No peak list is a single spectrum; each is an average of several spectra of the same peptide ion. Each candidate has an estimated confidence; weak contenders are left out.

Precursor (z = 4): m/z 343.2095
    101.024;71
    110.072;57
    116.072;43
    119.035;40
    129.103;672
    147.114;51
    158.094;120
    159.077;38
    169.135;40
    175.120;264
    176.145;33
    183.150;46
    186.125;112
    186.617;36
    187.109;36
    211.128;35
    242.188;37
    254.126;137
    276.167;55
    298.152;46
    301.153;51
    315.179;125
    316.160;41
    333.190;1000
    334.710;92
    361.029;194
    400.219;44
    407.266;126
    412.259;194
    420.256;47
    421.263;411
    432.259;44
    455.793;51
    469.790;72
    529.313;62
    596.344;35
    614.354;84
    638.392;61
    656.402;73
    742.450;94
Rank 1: GKDVTIKVPVGTR
Chance of being right: 0.99
Molecular formula: C60H108N18O18; Theoretical neutral mass: 1368.8089 Da; Matched intensity: 59%; Cleavages seen: 10 of 12
Fragment ions:
y(1)-NH3: 158.094
internal-GT: 159.077
y(1): 175.120
b(2): 186.125
internal-IK: 242.188
y(2): 276.167
b(3): 301.153
y(3)-H2O: 315.179
y(3)-NH3: 316.160
y(3): 333.190
b(4): 400.219
b(8)-H2O^2+: 412.259
b(8)^2+: 421.263
y(4): 432.259
b(9)^2+: 469.790
y(5): 529.313
b(6)-H2O: 596.344
b(6): 614.354
b(7): 742.450

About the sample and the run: The origin of the sample is Escherichia coli. Peptide fragmentation: HCD.